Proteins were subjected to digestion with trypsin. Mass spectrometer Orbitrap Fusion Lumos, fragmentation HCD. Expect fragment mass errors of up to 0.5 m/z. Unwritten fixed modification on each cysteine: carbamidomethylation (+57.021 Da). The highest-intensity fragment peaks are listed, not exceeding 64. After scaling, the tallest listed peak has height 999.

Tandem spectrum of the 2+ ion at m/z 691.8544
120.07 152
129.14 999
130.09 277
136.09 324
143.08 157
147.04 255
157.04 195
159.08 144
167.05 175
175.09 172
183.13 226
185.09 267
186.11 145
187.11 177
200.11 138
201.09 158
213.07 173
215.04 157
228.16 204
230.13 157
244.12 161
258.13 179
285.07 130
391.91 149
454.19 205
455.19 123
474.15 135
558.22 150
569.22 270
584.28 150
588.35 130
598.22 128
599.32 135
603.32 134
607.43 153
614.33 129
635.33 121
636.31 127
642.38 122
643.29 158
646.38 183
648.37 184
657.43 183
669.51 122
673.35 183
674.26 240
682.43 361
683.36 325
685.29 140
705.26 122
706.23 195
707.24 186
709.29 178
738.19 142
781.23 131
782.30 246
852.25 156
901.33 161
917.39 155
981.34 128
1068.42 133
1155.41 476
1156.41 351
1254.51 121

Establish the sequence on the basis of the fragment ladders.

Precursor record: m/z 691.8544 | charge 2+ | neutral mass 1381.694 Da.

y-ion series, C-terminus onward, starting at 19.018 (water plus a proton):
y1 147.04: +128.02 = K/Q
y3 454.19: +307.15 = possibly C(+57.02) + F, or C(+57.02) + M(+15.99)
y4 569.22: +115.03 = D
y5 682.43: +113.21 = L/I
y6 781.23: +98.80 = V
y8 981.34: +200.11 = possibly A + E, or L/I + S, or T + V
y9 1068.42: +87.08 = S
y10 1155.41: +86.99 = S
y11 1254.51: +99.10 = V
From the final y ion to the full peptide (MH+): 128.19 = K/Q

So far the sequence reads (K/Q)VSS[200.11 Da]VLD[307.15 Da](K/Q), with masses in place of the unread parts. Leu and Ile weigh the same, so both are written L.

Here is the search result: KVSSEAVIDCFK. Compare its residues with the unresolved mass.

The gap of 200.11 is EA, calculated 200.080.
The gap of 307.15 is C[Carbamidomethyl]F, calculated 307.099.
Total: 1381.691 Da calculated, 1381.694 Da from the precursor.

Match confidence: firm, 99%
Fragment ions:
m/z 120.07: Imm-F
m/z 129.14: y1-H2O
m/z 147.04: y1
m/z 200.11: a2
m/z 228.16: b2
m/z 454.19: y3
m/z 569.22: y4
m/z 584.28: b6-H2O
m/z 673.35: a7
m/z 682.43: y5
m/z 781.23: y6
m/z 981.34: y8
m/z 1068.42: y9
m/z 1155.41: y10
m/z 1156.41: y10 isotope
m/z 1254.51: y11